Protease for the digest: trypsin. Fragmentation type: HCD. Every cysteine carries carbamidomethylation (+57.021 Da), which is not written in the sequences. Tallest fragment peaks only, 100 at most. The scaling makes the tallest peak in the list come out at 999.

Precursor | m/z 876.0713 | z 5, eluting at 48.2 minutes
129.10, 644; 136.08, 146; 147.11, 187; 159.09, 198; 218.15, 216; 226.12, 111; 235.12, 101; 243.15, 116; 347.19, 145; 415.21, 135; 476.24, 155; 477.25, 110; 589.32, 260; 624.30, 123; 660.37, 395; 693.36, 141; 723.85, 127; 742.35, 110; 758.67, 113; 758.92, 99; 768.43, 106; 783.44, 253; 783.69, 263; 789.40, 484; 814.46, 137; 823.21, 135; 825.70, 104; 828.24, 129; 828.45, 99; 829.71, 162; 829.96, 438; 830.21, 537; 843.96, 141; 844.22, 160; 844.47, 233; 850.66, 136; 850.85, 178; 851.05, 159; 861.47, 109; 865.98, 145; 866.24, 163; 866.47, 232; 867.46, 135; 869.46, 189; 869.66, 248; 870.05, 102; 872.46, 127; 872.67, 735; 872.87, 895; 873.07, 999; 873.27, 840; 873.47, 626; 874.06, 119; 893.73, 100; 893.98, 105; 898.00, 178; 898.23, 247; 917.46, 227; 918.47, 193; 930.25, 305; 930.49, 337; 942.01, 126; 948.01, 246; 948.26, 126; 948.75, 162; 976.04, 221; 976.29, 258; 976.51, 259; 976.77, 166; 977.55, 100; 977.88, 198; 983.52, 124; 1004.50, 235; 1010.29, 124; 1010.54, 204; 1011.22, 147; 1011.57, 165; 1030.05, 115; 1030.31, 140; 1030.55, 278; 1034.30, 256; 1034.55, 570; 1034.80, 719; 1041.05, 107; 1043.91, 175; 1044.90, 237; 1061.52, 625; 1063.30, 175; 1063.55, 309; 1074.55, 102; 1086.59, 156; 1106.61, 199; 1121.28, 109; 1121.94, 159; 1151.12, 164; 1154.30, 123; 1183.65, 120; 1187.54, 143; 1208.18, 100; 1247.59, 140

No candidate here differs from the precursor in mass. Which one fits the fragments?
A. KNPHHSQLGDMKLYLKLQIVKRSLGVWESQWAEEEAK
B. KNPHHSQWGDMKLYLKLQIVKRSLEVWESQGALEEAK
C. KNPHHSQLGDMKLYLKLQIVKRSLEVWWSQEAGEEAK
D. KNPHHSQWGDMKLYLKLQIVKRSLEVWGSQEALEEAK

D, i.e. KNPHHSQWGDMKLYLKLQIVKRSLEVWGSQEALEEAK.

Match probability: 99%
Peak identities: 129.10 -> y1-H2O, 136.08 -> imm. Y, 147.11 -> y1, 159.09 -> imm. W, 218.15 -> y2, 226.12 -> b2-NH3, 243.15 -> b2, 347.19 -> y3, 415.21 -> b7^2, 476.24 -> y4, 477.25 -> b4, 589.32 -> y5, 624.30 -> y11^2, 660.37 -> y6, 723.85 -> b12^2, 789.40 -> y7, 872.46 -> precursor-H2O^5, 872.67 -> precursor-NH3^5, 872.87 -> precursor-NH3^5 M+1, 873.07 -> precursor-NH3^5 M+2, 873.27 -> precursor-NH3^5 M+3, 917.46 -> y8, 977.55 -> y25^3, 977.88 -> y25^3 M+1, 1004.50 -> y9, 1030.05 -> y18^2, 1030.55 -> b17-NH3^2, 1043.91 -> b26^3, 1061.52 -> y10, 1086.59 -> y19^2, 1121.28 -> y29^3, 1151.12 -> b19-NH3^2, 1187.54 -> b10, 1247.59 -> y11